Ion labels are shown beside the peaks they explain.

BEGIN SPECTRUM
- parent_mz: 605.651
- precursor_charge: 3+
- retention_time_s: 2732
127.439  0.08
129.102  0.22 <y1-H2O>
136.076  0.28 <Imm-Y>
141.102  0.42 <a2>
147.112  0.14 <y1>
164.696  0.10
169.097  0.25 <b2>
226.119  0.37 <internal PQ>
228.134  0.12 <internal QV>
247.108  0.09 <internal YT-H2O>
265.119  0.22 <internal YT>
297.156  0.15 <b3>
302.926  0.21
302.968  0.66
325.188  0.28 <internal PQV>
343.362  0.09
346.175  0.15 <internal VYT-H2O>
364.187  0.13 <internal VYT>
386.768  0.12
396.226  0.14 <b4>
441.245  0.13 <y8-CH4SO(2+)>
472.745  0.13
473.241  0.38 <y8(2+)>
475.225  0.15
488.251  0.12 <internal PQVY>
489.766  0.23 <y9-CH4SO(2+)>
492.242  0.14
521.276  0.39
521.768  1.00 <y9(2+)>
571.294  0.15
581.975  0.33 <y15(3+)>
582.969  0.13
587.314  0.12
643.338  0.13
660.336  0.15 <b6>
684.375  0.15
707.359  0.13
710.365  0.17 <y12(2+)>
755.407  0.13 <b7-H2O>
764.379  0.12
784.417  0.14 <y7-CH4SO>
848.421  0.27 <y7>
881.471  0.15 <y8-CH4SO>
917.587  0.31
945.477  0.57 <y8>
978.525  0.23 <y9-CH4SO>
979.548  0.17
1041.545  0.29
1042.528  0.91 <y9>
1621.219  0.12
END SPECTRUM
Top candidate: APQVYTIPPPKEQ[Deamidated]M[Oxidation]AK
Confidence: highly likely
Also possible: -
Molecular formula: C82H131N19O25S | Share of listed intensity explained: 67% | Cleavages seen: 9 of 15 | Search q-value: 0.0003 | Measured neutral mass: 1813.931 Da | Order taken from the database: Y5-T6, P10-A15

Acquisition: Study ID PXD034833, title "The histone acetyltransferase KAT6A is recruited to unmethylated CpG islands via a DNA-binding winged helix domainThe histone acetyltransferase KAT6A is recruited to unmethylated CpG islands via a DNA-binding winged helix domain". The biological source of the sample is Homo sapiens. Recorded for this sample: strain: HEK293; material: cells; extract: FLAG immunoprecipitation. Digest: trypsin. MS instrument: Q Exactive HF | fragmentation: HCD.